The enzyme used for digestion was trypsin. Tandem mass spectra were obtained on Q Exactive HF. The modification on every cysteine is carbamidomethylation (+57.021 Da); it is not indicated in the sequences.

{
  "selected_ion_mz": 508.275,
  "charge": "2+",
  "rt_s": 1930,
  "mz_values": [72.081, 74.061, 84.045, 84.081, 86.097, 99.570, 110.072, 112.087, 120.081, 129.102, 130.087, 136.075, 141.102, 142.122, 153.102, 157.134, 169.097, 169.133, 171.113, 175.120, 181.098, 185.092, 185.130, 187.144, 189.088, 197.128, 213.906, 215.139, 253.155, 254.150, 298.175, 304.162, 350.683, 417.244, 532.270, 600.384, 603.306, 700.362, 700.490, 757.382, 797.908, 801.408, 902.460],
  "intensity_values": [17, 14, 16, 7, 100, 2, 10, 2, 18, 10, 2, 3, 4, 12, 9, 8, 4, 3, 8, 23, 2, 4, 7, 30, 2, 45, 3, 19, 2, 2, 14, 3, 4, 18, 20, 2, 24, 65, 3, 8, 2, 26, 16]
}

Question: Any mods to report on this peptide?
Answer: The answer is no.

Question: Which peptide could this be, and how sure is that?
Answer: ITTPADLER
ID confidence: very strong

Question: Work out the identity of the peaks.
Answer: 74.061 imm. T | 84.045 imm. E-H2O | 86.097 imm. L/I | 112.087 imm. R-NH3 | 141.102 int PA-CO | 169.097 int PA | 175.120 y1 | 187.144 a2 | 197.128 b2-H2O | 215.139 b2 | 298.175 b3-H2O | 304.162 y2 | 350.683 y6²⁺ | 417.244 y3 | 532.270 y4 | 603.306 y5 | 700.362 y6 | 801.408 y7 | 902.460 y8

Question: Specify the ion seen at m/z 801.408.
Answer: m/z 801.408: y7, the last 7 residues (TPADLER), charge 1+.

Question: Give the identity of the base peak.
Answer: The identity of the m/z 86.097 peak is imm. L/I: the immonium ion of leucine or isoleucine.

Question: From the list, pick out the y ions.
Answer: y1, y2, y3, y4, y5, y6, y7 and y8.